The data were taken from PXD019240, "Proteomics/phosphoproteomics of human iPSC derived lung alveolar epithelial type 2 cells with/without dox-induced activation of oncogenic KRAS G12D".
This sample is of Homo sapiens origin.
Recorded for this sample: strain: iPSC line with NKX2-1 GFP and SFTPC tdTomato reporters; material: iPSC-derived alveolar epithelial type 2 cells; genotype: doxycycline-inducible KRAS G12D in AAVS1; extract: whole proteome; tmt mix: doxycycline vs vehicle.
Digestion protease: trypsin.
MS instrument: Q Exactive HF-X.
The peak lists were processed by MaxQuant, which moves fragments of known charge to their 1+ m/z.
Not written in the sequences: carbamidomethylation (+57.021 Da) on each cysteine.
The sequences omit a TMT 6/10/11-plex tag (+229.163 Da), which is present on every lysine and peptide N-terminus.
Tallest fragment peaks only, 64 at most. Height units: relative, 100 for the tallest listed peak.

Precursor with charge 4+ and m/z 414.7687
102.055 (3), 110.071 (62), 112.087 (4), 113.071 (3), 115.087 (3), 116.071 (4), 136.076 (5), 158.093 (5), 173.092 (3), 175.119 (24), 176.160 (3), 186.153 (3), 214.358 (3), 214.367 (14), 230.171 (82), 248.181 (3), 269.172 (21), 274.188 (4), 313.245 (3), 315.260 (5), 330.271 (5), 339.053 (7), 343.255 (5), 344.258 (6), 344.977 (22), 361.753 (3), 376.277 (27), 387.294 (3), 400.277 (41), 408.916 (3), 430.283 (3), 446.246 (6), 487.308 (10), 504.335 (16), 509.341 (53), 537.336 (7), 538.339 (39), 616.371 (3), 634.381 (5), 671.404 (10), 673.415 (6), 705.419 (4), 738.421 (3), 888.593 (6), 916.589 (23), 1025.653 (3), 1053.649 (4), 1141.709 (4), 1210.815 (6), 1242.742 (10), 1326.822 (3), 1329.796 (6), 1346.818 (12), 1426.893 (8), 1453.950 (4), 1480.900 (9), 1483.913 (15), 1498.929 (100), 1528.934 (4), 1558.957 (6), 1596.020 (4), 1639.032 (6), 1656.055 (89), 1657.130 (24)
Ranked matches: {"SELKHAKR": "strong, 90%"}
Chemical formula: C65[13C]12H133N18[15N]3O18
Calculated mass: 1655.0451 Da
Precursor mass error: +0.4 ppm
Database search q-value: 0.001
Source protein: Delta-1-pyrroline-5-carboxylate synthase (ALDH18A1, P54886)
Position in protein: 65-72
Organism: Homo sapiens
Neutral mass: 1655.046 Da
Stretches of unproven order: S1-E2, L3-K4, A6-K7
Explained peaks:
102.055 3 imm(E)
110.071 62 imm(H)
112.087 4 imm(R-NH3)
113.071 3 none
115.087 3 none
116.071 4 none
136.076 5 none
158.093 5 y1-NH3
173.092 3 none
175.119 24 y1
176.160 3 none
186.153 3 none
214.358 3 none
214.367 14 none
230.171 82 cleaved tag
248.181 3 none
269.172 21 none
274.188 4 none
313.245 3 none
315.260 5 none
330.271 5 none
339.053 7 none
343.255 5 none
344.258 6 none
344.977 22 none
361.753 3 none
376.277 27 none
387.294 3 none
400.277 41 none
408.916 3 none
430.283 3 none
446.246 6 b2
487.308 10 none
504.335 16 none
509.341 53 none
537.336 7 none
538.339 39 none
616.371 3 none
634.381 5 none
671.404 10 none
673.415 6 none
705.419 4 none
738.421 3 none
888.593 6 a4
916.589 23 b4
1025.653 3 a5
1053.649 4 b5
1141.709 4 none
1210.815 6 y6
1242.742 10 none
1326.822 3 none
1329.796 6 none
1346.818 12 none
1426.893 8 none
1453.950 4 none
1480.900 9 none
1483.913 15 none
1498.929 100 none
1528.934 4 none
1558.957 6 none
1596.020 4 none
1639.032 6 none
1656.055 89 precursor
1657.130 24 none